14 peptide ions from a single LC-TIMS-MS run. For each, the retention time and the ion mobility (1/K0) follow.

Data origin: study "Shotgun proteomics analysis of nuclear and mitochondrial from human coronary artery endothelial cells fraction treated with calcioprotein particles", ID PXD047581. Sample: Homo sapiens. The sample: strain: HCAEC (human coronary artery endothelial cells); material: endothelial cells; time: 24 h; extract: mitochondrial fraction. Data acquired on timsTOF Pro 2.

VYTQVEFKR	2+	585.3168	13.1	0.903
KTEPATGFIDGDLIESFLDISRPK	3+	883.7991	51.2	1.086
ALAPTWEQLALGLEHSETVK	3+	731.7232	46.0	0.967
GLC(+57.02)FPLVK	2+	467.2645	35.1	0.810
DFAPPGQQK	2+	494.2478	12.1	0.793
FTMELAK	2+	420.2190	21.3	0.770
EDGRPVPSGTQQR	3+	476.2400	7.6	0.743
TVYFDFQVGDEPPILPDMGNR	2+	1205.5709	50.5	1.278
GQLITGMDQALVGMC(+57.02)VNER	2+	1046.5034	42.6	1.162
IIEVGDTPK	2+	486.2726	15.4	0.819
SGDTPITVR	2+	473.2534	12.7	0.782
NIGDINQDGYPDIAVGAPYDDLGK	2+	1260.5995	43.4	1.267
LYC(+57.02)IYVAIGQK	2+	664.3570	34.6	0.934
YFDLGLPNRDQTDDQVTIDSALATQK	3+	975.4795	41.9	1.042